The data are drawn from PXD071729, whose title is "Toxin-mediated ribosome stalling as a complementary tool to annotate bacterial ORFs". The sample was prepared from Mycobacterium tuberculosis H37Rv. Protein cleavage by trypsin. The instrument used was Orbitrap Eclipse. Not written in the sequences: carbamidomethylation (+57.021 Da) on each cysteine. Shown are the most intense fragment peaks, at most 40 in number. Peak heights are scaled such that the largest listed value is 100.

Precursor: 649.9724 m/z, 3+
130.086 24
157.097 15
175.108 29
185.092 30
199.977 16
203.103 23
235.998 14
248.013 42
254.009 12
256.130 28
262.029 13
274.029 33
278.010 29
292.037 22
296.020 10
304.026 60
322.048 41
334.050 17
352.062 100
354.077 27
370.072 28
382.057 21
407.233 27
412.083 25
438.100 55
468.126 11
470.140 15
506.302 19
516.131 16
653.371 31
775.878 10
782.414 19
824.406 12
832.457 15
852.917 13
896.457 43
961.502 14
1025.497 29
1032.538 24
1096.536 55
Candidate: GGEGPSYEDLVETEGRPR
Confidence: 60%
Other candidates: another sequence or form (40%)
Observed mass: 1946.895 Da
Fragment matches: y13++ 775.878; y14++ 824.406; y15++ 852.917
Probably co-isolated: TTAENEFVM(+15.99)LK, charge 2, m/z 649.82; its peaks: b2 203.103; y3 407.233; y4 506.302; y5 653.371; y6 782.414; y7 896.457; y8 1025.497; y9 1096.536